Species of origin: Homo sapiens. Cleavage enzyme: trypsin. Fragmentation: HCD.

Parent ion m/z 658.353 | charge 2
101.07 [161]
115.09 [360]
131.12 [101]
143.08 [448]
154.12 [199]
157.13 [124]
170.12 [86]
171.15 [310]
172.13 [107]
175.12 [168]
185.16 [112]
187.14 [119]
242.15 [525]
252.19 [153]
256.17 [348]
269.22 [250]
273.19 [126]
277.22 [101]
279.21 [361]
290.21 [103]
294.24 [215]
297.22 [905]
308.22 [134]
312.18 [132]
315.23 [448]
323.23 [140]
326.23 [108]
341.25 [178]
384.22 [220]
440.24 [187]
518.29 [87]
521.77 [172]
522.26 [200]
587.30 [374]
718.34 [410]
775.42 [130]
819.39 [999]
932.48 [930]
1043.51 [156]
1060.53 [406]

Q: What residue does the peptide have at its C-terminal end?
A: Arginine, written R.

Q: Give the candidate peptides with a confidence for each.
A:
* (+43.01)-VLQLTMFQHR, probability 99%

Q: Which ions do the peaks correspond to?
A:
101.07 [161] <immonium Q>
115.09 [360] <a1>
131.12 [101] <none>
143.08 [448] <b1>
154.12 [199] <none>
157.13 [124] <none>
170.12 [86] <none>
171.15 [310] <none>
172.13 [107] <none>
175.12 [168] <y1>
185.16 [112] <none>
187.14 [119] <none>
242.15 [525] <int. LQ>
252.19 [153] <none>
256.17 [348] <b2>
269.22 [250] <none>
273.19 [126] <none>
277.22 [101] <none>
279.21 [361] <none>
290.21 [103] <none>
294.24 [215] <none>
297.22 [905] <none>
308.22 [134] <none>
312.18 [132] <y2>
315.23 [448] <none>
323.23 [140] <none>
326.23 [108] <none>
341.25 [178] <none>
384.22 [220] <b3>
440.24 [187] <y3>
518.29 [87] <none>
521.77 [172] <y8-H2O++>
522.26 [200] <y8-NH3++>
587.30 [374] <y4>
718.34 [410] <y5>
775.42 [130] <none>
819.39 [999] <y6>
932.48 [930] <y7>
1043.51 [156] <y8-NH3>
1060.53 [406] <y8>